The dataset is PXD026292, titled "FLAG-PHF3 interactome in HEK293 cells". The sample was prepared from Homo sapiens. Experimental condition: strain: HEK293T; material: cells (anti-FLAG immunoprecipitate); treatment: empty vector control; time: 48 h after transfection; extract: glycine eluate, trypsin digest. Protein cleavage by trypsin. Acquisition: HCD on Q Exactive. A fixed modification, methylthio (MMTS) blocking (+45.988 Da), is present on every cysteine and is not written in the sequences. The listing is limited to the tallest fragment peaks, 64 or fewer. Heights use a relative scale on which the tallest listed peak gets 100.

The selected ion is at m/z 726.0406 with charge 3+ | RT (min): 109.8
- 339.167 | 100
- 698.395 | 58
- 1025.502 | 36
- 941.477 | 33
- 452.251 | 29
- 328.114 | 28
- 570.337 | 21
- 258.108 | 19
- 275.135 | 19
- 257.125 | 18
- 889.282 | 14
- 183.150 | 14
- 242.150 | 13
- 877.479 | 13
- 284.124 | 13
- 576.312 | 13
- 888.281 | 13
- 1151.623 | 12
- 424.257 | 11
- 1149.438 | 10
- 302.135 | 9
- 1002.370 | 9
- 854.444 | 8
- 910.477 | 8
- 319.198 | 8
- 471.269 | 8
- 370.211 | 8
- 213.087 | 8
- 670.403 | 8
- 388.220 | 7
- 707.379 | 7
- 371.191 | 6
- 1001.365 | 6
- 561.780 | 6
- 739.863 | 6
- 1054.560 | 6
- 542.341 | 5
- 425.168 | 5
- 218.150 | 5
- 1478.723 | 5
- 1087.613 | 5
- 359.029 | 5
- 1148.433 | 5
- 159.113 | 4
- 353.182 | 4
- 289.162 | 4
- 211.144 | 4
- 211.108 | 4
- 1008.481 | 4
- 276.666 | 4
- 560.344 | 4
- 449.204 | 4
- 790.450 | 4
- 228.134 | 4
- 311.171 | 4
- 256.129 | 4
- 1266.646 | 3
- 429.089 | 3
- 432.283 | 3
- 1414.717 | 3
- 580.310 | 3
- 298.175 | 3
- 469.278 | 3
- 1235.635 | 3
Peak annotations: y2 = 218.150; y3 = 319.198; y4 = 432.283; y5 = 560.344; y6 = 707.379; y7 = 854.444; y8 = 941.477; y9 = 1054.560; y10 = 1151.623; y10 2+ = 576.312; y11 = 1266.646; y13 = 1478.723; y13 2+ = 739.863; b4 = 471.269; b5 = 570.337; b6 = 698.395; b8 = 910.477; b9 = 1025.502; b10 2+ = 561.780; b11 = 1235.635; y7-CH4SO = 790.450; y8-CH4SO = 877.479; y10-CH4SO = 1087.613; y13-CH4SO = 1414.717; b5-H2O 2+ = 276.666; b9-NH3 = 1008.481; a5 = 542.341; a6 = 670.403; int. PIS = 298.175; int. PDD = 328.114; int. PDDP = 425.168
Potential peptides:
* RNVTVQPDDPISFM[Oxidation]QLTAK	99%
Mods: oxidation on M14 | Calculated mass: 2175.0994 Da | Precursor mass error: +0.3 ppm | Share of listed intensity explained: 47% | Source protein: Coatomer subunit beta (COPB1, P53618) | Residues: 661-679 | Taxon: Homo sapiens | Residues whose order the peaks leave open: R1-T4, P7-D8, A18-K19